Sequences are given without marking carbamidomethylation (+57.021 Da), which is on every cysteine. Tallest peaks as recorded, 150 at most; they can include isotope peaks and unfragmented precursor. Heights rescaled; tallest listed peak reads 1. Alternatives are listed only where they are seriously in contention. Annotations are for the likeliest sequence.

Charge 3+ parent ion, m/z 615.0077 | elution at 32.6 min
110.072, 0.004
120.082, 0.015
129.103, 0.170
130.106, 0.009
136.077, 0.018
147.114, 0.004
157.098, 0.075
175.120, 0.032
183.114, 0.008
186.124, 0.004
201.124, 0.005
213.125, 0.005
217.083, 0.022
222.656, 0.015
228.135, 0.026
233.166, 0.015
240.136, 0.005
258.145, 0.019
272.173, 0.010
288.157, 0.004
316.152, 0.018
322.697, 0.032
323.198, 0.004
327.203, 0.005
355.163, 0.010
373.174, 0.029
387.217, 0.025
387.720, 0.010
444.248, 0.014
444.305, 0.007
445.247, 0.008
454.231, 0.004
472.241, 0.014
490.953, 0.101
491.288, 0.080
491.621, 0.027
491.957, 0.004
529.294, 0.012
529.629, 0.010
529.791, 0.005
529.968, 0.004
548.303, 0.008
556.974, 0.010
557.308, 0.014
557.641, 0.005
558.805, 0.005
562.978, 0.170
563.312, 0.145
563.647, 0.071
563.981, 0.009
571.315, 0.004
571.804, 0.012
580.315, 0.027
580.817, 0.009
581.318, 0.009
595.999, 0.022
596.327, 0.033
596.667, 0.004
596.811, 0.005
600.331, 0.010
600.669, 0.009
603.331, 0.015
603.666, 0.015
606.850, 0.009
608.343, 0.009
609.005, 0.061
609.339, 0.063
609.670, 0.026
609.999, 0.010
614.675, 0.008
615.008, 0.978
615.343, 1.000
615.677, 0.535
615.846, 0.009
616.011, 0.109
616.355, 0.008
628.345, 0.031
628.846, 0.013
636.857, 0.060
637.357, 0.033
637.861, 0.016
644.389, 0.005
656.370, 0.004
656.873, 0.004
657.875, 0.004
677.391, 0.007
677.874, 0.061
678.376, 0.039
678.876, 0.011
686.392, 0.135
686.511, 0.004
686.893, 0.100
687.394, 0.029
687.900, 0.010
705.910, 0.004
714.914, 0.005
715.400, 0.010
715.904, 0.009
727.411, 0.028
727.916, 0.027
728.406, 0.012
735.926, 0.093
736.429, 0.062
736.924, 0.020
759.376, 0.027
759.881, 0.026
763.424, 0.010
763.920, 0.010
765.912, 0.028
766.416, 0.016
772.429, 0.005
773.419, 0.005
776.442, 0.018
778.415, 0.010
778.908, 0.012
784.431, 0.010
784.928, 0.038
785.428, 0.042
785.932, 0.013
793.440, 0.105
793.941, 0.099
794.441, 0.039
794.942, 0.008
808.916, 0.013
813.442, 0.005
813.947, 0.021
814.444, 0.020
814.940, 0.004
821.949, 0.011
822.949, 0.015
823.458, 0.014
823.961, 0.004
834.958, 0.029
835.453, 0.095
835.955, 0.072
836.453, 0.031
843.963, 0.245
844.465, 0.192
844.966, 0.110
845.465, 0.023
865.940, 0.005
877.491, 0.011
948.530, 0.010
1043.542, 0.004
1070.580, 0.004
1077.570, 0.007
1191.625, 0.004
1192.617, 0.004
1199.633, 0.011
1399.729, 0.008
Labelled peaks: 175.12 y1 | 444.31 y3 | 222.66 y3++ | 644.39 y5 | 322.70 y5++ | 387.22 y6++ | 580.32 y9++ | 636.86 y10++ | 686.39 y11++ | 735.93 y12++ | 793.44 y13++ | 529.29 y13+++ | 843.96 y14++ | 562.98 y14+++ | 596.00 y15+++ | 157.10 b2 | 258.15 b3 | 373.17 b4 | 472.24 b5 | 571.32 b6 | 1070.58 b10 | 1199.63 b11 | 1399.73 b13 | 778.42 b14++ | 834.96 b15++ | 571.80 y9-NH3++ | 628.35 y10-NH3++ | 677.39 y11-H2O++ | 677.87 y11-NH3++ | 727.41 y12-NH3++ | 784.43 y13-H2O++ | 784.93 y13-NH3++ | 835.45 y14-NH3++ | 240.14 b3-H2O | 355.16 b4-H2O | 454.23 b5-H2O | 129.10 a2 | 444.25 a5 | 609.01 p-H2O+++ | 615.01 p+++ | 183.11 int(VT-H2O) | 201.12 int(VT) | 217.08 int(TD) | 316.15 int(VTD) | 130.11 a2 M+1 | 323.20 y5++ M+1 | 387.72 y6++ M+1 | 445.25 a5 M+1 | 529.63 y13+++ M+1 | 529.97 y13+++ M+2 | 563.31 y14+++ M+1 | 563.65 y14+++ M+2 | 563.98 y14+++ M+3 | 580.82 y9++ M+1 | 581.32 y9++ M+2 | 609.34 p-H2O+++ M+1 | 609.67 p-H2O+++ M+2 | 615.34 p+++ M+1 | 615.68 p+++ M+2 | 616.01 p+++ M+3 | 628.85 y10-NH3++ M+1 | 637.36 y10++ M+1 | 637.86 y10++ M+2 | 678.38 y11-NH3++ M+1 | 678.88 y11-NH3++ M+2 | 686.89 y11++ M+1 | 687.39 y11++ M+2 | 687.90 y11++ M+3 | 727.92 y12-NH3++ M+1 | 736.43 y12++ M+1 | 785.43 y13-NH3++ M+1 | 785.93 y13-NH3++ M+2 | 793.94 y13++ M+1 | 794.44 y13++ M+2 | 794.94 y13++ M+3 | 835.96 y14-NH3++ M+1 | 836.45 y14-NH3++ M+2 | 844.47 y14++ M+1 | 844.97 y14++ M+2 | 845.47 y14++ M+3
Candidate: GVTDVVITREEAERIR
Match confidence: 99%
Modified residues: none | Explained intensity: 87% | Backbone bonds with an ion: 12 of 15 | Protein's organism: Homo sapiens | Residues whose order the peaks leave open: T8-E10, A12-E13

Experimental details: Taxonomy: Homo sapiens. Protease used: trypsin. For these spectra the fragmentation method was HCD.